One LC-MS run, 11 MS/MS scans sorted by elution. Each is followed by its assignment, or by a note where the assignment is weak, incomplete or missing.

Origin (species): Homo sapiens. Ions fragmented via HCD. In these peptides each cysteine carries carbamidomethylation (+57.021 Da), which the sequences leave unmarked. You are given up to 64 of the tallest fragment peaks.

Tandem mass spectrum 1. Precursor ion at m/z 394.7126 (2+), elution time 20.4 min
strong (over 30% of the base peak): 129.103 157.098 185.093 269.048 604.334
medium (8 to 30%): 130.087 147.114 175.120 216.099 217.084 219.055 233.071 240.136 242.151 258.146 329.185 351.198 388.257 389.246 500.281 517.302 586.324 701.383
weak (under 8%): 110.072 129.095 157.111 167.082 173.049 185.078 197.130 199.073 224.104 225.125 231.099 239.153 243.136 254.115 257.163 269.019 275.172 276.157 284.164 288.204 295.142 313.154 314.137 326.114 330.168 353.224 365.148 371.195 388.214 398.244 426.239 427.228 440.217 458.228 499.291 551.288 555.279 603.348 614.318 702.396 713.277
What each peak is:
147.114: y1 +K
275.172: y2 +Q
388.257: y3 +L
517.302: y4 +Q(deam)
604.334: y5 +S
701.383: y6 +P
351.198: y6(2+)
185.093: b2 +SP
129.103: y1-H2O
130.087: y1-NH3
257.163: y2-H2O
258.146: y2-NH3
499.291: y4-H2O
586.324: y5-H2O
167.082: b2-H2O
254.115: b3-H2O
157.098: a2
199.073: int(SQ(deam)-H2O)
217.084: int(SQ(deam))
242.151: int(LQ)
243.136: int(Q(deam)L)
314.137: int(PSQ(deam))
330.168: int(SQ(deam)L)
371.195: int(Q(deam)LQ)
458.228: int(SQ(deam)LQ)
555.279: int(PSQ(deam)LQ)
First choice: SPSQ(deam)LQK, very likely, 95%
Organism: Homo sapiens

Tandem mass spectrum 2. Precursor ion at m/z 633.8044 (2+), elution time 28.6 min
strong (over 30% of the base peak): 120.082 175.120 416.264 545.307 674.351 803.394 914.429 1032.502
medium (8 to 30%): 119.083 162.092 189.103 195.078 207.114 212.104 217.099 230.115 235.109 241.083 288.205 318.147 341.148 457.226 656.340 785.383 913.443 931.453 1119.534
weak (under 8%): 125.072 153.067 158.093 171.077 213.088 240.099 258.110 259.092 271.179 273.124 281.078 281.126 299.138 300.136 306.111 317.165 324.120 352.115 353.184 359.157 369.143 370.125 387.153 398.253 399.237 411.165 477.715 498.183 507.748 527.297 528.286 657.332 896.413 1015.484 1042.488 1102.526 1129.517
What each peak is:
175.120: y1 +R
288.205: y2 +L
416.264: y3 +Q
545.307: y4 +E
674.351: y5 +E
803.394: y6 +E
931.453: y7 +Q
1032.502: y8 +T
1119.534: y9 +S
235.109: b2 +FS
158.093: y1-NH3
271.179: y2-NH3
398.253: y3-H2O
399.237: y3-NH3
527.297: y4-H2O
528.286: y4-NH3
656.340: y5-H2O
785.383: y6-H2O
913.443: y7-H2O
914.429: y7-NH3
457.226: y7-H2O(2+)
1015.484: y8-NH3
507.748: y8-H2O(2+)
217.099: b2-H2O
318.147: b3-H2O
207.114: a2
212.104: int(TQ-H2O)
230.115: int(TQ)
240.099: int(QE-H2O)
241.083: int(EE-H2O)
258.110: int(QE)
259.092: int(EE)
341.148: int(TQE-H2O)
359.157: int(TQE)
369.143: int(QEE-H2O)
387.153: int(QEE)
120.082: F immonium
First choice: FSTQEEEQLR, near certain, 99%
Organism: Homo sapiens

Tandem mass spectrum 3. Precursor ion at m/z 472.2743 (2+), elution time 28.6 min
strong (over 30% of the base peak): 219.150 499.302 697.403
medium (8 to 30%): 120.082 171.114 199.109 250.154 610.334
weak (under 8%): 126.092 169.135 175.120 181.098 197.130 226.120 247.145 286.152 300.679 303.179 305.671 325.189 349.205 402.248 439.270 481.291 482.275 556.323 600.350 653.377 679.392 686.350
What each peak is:
175.120: y1 +R
303.179: y2 +Q
402.248: y3 +V
499.302: y4 +P
250.154: y4(2+)
600.350: y5 +T
300.679: y5(2+)
697.403: y6 +P
349.205: y6(2+)
247.145: b2 +FV
286.152: y2-NH3
481.291: y4-H2O
482.275: y4-NH3
679.392: y6-H2O
219.150: a2
169.135: int(VP-CO)
171.114: int(PT-CO)
181.098: int(PT-H2O)
197.130: int(VP)
199.109: int(PT)
325.189: int(PVQ)
120.082: F immonium
First choice: FVPTPVQR, near certain, 99%
Organism: Homo sapiens

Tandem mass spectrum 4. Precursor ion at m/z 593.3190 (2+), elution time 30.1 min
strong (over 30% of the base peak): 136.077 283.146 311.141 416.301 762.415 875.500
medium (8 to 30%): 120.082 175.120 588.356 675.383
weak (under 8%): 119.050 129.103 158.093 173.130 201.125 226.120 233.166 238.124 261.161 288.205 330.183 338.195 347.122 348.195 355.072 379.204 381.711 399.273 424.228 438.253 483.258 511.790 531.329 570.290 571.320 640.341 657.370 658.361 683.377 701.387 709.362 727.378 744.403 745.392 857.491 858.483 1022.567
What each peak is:
175.120: y1 +R
288.205: y2 +I
416.301: y3 +K
531.329: y4 +D
675.383: y6 +SG
338.195: y6(2+)
762.415: y7 +S
381.711: y7(2+)
875.500: y8 +L
438.253: y8(2+)
1022.567: y9 +F
511.790: y9(2+)
311.141: b2 +YF
424.228: b3 +L
158.093: y1-NH3
399.273: y3-NH3
571.320: y5-NH3
657.370: y6-H2O
658.361: y6-NH3
744.403: y7-H2O
745.392: y7-NH3
857.491: y8-H2O
283.146: a2
173.130: int(LS-CO)
201.125: int(LS)
233.166: int(FL-CO)
261.161: int(FL)
330.183: int(FLS-H2O)
347.122: int(SSGD)
348.195: int(FLS)
120.082: F immonium
136.077: Y immonium
First choice: YFLSSGDKIR, near certain, 99%
Organism: Homo sapiens

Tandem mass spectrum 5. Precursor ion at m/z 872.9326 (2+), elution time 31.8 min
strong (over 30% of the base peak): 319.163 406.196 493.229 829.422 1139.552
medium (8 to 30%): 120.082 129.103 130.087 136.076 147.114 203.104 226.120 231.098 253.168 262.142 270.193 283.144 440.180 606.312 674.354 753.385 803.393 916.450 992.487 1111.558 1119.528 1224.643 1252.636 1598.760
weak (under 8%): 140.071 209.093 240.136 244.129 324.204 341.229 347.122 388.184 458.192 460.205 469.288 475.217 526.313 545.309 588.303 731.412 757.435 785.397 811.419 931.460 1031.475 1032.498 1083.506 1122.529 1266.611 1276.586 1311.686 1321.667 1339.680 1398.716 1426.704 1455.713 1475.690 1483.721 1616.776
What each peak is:
147.114: y1 +K
262.142: y2 +D
319.163: y3 +G
406.196: y4 +S
493.229: y5 +S
606.312: y6 +L
753.385: y7 +F
916.450: y8 +Y
1031.475: y9 +D
1276.586: y12 +GST
1475.690: y14 +AQ
270.193: b2 +LR
341.229: b3 +A
469.288: b4 +Q
526.313: b5 +G
829.422: b8 +STD
992.487: b9 +Y
1139.552: b10 +F
1252.636: b11 +L
1339.680: b12 +S
1426.704: b13 +S
1483.721: b14 +G
1598.760: b15 +D
129.103: y1-H2O
130.087: y1-NH3
244.129: y2-H2O
388.184: y4-H2O
475.217: y5-H2O
588.303: y6-H2O
253.168: b2-NH3
324.204: b3-NH3
811.419: b8-H2O
1122.529: b10-NH3
1321.667: b12-H2O
1111.558: a10
1224.643: a11
1311.686: a12
1398.716: a13
347.122: int(SSGD)
120.082: F immonium
136.076: Y immonium
First choice: LRAQGSTDYFLSSGDK, near certain, 99%
Organism: Homo sapiens

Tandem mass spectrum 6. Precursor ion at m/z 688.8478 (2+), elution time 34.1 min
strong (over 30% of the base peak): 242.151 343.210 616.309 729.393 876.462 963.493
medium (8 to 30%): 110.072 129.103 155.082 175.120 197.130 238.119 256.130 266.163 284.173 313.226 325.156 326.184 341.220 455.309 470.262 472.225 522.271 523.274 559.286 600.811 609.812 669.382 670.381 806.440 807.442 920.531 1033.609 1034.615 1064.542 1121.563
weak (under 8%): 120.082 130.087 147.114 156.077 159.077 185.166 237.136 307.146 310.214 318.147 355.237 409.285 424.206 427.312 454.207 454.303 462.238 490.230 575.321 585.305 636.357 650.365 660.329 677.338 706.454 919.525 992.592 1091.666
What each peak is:
175.120: y1 +R
343.210: y3 +PA
559.286: y5 +SE
616.309: y6 +G
729.393: y7 +L
876.462: y8 +F
963.493: y9 +S
1064.542: y10 +T
1121.563: y11 +G
609.812: y12(2+) +P
159.077: b2 +SA
256.130: b3 +P
326.184: y3-NH3
600.811: y12-H2O(2+)
238.119: b3-H2O
155.082: int(PG)
490.230: int(PGTSF)
120.082: F immonium
First choice: SAPGTSFLGSEPAR, near certain, 99%
Organism: Homo sapiens

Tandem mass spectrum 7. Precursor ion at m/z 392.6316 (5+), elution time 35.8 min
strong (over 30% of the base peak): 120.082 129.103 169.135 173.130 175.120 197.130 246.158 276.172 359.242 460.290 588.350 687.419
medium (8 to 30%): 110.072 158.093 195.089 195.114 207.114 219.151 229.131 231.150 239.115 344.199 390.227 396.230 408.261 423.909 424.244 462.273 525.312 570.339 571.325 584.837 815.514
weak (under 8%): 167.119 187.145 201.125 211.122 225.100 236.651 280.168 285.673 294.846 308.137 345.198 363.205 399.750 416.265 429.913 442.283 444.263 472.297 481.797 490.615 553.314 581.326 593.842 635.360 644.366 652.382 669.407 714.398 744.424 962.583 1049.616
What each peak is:
175.120: y1 +R
246.158: y2 +A
359.242: y3 +L
460.290: y4 +T
588.350: y5 +Q
687.419: y6 +V
815.514: y7 +K
408.261: y7(2+)
962.583: y8 +F
481.797: y8(2+)
1049.616: y9 +S
525.312: y9(2+)
593.842: y10(2+) +H
396.230: y10(3+)
644.366: y11(2+) +T
429.913: y11(3+)
744.424: y13(2+) +SI
197.130: b2 +PV
344.199: b3 +F
472.297: b4 +K
236.651: b4(2+)
280.168: b5(2+) +S
158.093: y1-NH3
229.131: y2-NH3
442.283: y4-H2O
570.339: y5-H2O
571.325: y5-NH3
285.673: y5-H2O(2+)
669.407: y6-H2O
399.750: y7-NH3(2+)
584.837: y10-H2O(2+)
635.360: y11-H2O(2+)
169.135: a2
173.130: int(SI-CO)
201.125: int(SI)
211.122: int(TH-CO)
225.100: int(HS)
239.115: int(TH)
276.172: int(FK)
363.205: int(FKS)
462.273: int(VFKS)
110.072: H immonium
120.082: F immonium
First choice: PVFKSITHSFKVQTLAR, near certain, 99%
Organism: Homo sapiens

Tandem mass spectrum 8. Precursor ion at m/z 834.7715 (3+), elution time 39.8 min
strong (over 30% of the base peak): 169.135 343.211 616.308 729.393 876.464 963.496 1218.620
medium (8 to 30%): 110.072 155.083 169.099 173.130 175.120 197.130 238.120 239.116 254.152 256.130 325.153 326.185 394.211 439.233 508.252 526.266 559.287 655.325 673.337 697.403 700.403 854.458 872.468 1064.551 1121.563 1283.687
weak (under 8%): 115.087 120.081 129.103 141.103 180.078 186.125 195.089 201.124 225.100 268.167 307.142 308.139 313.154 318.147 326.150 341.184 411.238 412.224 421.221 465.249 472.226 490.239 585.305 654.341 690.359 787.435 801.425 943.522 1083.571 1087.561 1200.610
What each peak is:
175.120: y1 +R
343.211: y3 +PA
559.287: y5 +SE
616.308: y6 +G
729.393: y7 +L
876.464: y8 +F
963.496: y9 +S
1064.551: y10 +T
1121.563: y11 +G
1218.620: y12 +P
326.185: y3-NH3
1200.610: y12-H2O
141.103: int(AP-CO)
155.083: int(PG)
169.099: int(AP)
169.135: int(PV-CO)
197.130: int(PV)
238.120: int(SAP-H2O)
254.152: int(PVG)
256.130: int(SAP)
268.167: int(APV)
313.154: int(GSAP)
341.184: int(PVGS)
412.224: int(PVGSA)
120.081: F immonium
First choice: SRRM(ox)VRAPVGSAPGTSFLGSEPAR, very likely, 90%
Organism: Homo sapiens

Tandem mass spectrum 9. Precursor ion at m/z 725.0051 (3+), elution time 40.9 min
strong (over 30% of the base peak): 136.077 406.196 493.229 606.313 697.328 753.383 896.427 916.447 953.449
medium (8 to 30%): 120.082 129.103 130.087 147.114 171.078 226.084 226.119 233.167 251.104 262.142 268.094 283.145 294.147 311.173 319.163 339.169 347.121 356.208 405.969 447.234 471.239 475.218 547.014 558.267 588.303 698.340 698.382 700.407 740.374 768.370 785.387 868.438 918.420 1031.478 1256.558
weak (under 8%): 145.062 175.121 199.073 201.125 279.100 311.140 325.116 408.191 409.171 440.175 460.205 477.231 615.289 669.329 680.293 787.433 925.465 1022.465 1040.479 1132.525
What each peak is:
147.114: y1 +K
262.142: y2 +D
319.163: y3 +G
406.196: y4 +S
493.229: y5 +S
606.313: y6 +L
753.383: y7 +F
916.447: y8 +Y
1031.478: y9 +D
1132.525: y10 +T
129.103: y1-H2O
130.087: y1-NH3
475.218: y5-H2O
588.303: y6-H2O
145.062: int(GS)
201.125: int(LS)
251.104: int(DY-CO)
279.100: int(DY)
283.145: int(YF-CO)
311.140: int(YF)
347.121: int(SSGD)
356.208: int(RAQ)
120.082: F immonium
136.077: Y immonium
First choice: (ac)-EEQLRAQGSTDYFLSSGDK, very likely, 90%
Organism: Homo sapiens

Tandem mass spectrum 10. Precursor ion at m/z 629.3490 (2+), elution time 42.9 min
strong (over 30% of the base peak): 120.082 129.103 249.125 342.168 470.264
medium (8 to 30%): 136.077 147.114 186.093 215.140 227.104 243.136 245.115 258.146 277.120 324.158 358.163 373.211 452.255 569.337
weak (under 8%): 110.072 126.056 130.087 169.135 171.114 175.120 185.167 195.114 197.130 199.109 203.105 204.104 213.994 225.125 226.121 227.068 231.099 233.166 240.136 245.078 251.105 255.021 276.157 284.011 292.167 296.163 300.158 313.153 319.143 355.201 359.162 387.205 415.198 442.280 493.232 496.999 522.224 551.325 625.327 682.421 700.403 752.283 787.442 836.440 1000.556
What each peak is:
147.114: y1 +K
276.157: y2 +E
373.211: y3 +P
470.264: y4 +P
569.337: y5 +V
682.421: y6 +L
1000.556: y9 +GNF
258.146: b2 +EK
129.103: y1-H2O
130.087: y1-NH3
355.201: y3-H2O
452.255: y4-H2O
551.325: y5-H2O
240.136: b2-H2O
169.135: int(VP-CO)
195.114: int(PP)
197.130: int(VP)
199.109: int(PE-CO)
227.104: int(PE)
319.143: int(GNF)
324.158: int(PPE)
120.082: F immonium
First choice: EKGNFLVPPEK, near certain, 99%
Organism: Homo sapiens

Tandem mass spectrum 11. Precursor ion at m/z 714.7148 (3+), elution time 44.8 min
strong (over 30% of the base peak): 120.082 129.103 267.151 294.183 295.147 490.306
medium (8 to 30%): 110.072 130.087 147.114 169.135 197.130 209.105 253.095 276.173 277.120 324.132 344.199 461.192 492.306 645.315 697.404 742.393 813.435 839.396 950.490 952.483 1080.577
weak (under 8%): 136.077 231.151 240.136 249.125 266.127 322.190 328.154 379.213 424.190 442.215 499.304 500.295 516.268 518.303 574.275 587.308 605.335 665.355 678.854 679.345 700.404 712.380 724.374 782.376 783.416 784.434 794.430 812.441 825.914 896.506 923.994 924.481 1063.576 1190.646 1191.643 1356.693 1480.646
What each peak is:
147.114: y1 +K
294.183: y2 +F
197.130: y3(2+) +V
490.306: y4 +P
605.335: y5 +D
742.393: y6 +H
813.435: y7 +A
950.490: y8 +H
1063.576: y9 +L
700.404: b6
129.103: y1-H2O
130.087: y1-NH3
276.173: y2-H2O
240.136: b2-H2O
328.154: b3-NH3
209.105: int(HA)
253.095: int(HD)
266.127: int(GHA)
322.190: int(HAL)
324.132: int(AHD)
344.199: int(PVF)
379.213: int(IGHA)
461.192: int(HAHD)
110.072: H immonium
120.082: F immonium
First choice: EKSINKIGHALHAHDPVFK at M+1, likely, 65% or EKSIN(deam)KIGHALHAHDPVFK, long shot, 25%
Organism: Homo sapiens